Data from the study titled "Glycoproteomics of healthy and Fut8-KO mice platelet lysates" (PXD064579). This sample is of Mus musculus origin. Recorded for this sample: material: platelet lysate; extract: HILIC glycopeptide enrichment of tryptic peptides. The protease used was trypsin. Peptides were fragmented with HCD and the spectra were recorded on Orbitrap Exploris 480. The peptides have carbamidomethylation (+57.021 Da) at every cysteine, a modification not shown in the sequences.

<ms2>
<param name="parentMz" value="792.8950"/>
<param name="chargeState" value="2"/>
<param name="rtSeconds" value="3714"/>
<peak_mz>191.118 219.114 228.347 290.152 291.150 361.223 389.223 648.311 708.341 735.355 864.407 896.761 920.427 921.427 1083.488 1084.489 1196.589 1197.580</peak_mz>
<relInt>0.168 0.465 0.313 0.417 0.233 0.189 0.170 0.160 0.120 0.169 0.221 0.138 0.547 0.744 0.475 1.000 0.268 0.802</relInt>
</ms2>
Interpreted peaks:
920.427  y(9)
1083.488  y(10)
1196.589  y(11)
219.114  b(2)
290.152  b(3)
389.223  b(4)
191.118  a(2)
361.223  a(4)
Potential peptides:
#1 FAAVLYGESGCALAR, 90%
Calculated mass: 1583.7766 Da
Mass error: -0.7 ppm
Bond coverage: 5 of 14
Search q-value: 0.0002
Species: Mus musculus
Order taken from the database: F1-A2, G7-R15